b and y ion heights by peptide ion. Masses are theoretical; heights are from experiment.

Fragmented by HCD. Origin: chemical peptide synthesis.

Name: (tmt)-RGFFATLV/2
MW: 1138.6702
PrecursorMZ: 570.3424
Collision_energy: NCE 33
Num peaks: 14
118.09 8 y1
231.17 24 y2
332.22 2 y3
369.22 3 b4++
386.27 3 b1
404.74 18 b5++
443.29 1 b2
455.26 100 b6++
511.80 85 b7++
590.36 1 b3
737.43 5 b4
808.47 13 b5
909.51 34 b6
1022.60 7 b7

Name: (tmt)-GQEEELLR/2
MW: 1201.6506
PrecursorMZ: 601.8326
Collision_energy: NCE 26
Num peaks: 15
175.12 100 y1
287.19 7 b1
288.20 19 y2
401.29 41 y3
415.25 9 b2
458.74 4 y7++
530.33 38 y4
544.29 32 b3
659.37 25 y5
673.34 35 b4
788.41 7 y6
802.38 82 b5
915.46 85 b6
916.47 29 y7
1028.55 74 b7

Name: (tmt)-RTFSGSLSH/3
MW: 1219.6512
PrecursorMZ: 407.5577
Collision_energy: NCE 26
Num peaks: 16
156.08 77 y1
193.64 1 b1++
243.11 11 y2
244.16 1 b2++
356.19 2 y3
361.21 2 b4++
433.24 31 b6++
443.22 1 y4
489.78 48 b7++
500.25 5 y5
533.30 100 b8++
587.28 4 y6
734.35 1 y7
778.44 1 b5
865.47 13 b6
978.56 5 b7

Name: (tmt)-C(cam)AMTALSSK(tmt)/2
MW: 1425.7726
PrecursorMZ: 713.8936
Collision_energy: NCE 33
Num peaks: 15
376.28 60 y1
390.20 95 b1
461.24 81 b2
463.31 55 y2
550.34 100 y3
592.28 72 b3
663.42 51 y4
693.33 67 b4
734.46 51 y5
764.36 75 b5
835.51 71 y6
877.45 69 b6
964.48 51 b7
966.55 51 y7
1037.59 54 y8

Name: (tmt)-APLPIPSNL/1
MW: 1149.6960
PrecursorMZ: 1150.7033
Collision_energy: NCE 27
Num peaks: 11
301.21 14 b1
398.26 3 b2
430.23 31 y4
511.34 50 b3
608.40 4 b4
640.37 24 y6
721.48 100 b5
753.45 2 y7
850.50 36 y8
905.57 3 b7
1019.61 6 b8

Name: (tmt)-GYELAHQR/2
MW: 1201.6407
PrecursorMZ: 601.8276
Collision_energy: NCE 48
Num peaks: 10
175.12 44 y1
287.19 16 b1
303.18 9 y2
440.24 7 y3
450.26 22 b2
511.27 7 y4
579.30 100 b3
624.36 10 y5
692.38 60 b4
763.42 34 b5

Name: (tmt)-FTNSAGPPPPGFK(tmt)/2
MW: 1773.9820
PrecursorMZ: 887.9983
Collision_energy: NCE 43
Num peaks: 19
376.28 35 y1
377.24 46 b1
436.27 4 y6++
478.29 30 b2
484.79 2 y7++
523.34 14 y2
580.37 23 y3
592.33 45 b3
649.36 2 y11++
677.42 69 y4
679.36 56 b4
750.40 37 b5
774.47 87 y5
807.42 100 b6
871.52 39 y6
904.47 14 b7
968.58 9 y7
1001.53 4 b8
1025.60 5 y8

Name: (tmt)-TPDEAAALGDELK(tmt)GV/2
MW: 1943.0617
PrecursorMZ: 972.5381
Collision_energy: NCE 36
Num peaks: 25
331.22 100 b1
532.37 26 y3
543.30 58 b3
645.45 20 y4
672.34 23 b4
743.38 21 b5
774.49 40 y5
807.43 4 y14++
814.41 24 b6
885.49 57 b13++
889.52 8 y6
914.00 14 b14++
946.54 41 y7
998.54 14 b8
1055.56 5 b9
1059.62 26 y8
1130.66 21 y9
1170.58 23 b10
1201.70 14 y10
1272.74 13 y11
1299.63 9 b11
1401.78 18 y12
1412.71 8 b12
1516.81 3 y13
1613.86 29 y14

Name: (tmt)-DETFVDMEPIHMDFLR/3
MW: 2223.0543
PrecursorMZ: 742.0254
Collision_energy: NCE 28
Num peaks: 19
175.12 11 y1
409.70 44 y6++
435.27 17 y3
514.77 100 y8++
550.30 6 y4
575.29 11 b3
579.29 6 y9++
644.81 22 y10++
681.34 22 y5
722.36 33 b4
772.37 11 b11++
818.40 28 y6
821.42 17 b5
895.40 11 b13++
931.48 6 y7
936.45 56 b6
1028.53 44 y8
1067.49 11 b7
1196.53 22 b8

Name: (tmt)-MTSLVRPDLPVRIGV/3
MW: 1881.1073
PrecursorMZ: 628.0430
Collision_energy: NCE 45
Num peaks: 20
118.09 4 y1
175.11 6 y2
288.19 3 y3
361.21 11 b1
444.29 7 y4
459.28 10 b6++
462.26 11 b2
507.80 2 b7++
549.29 41 b3
561.34 3 y10++
565.32 100 b8++
621.86 28 b9++
640.41 27 y6
662.37 38 b4
670.38 6 b10++
719.92 6 b11++
753.50 54 y7
761.44 15 b5
868.53 6 y8
965.58 21 y9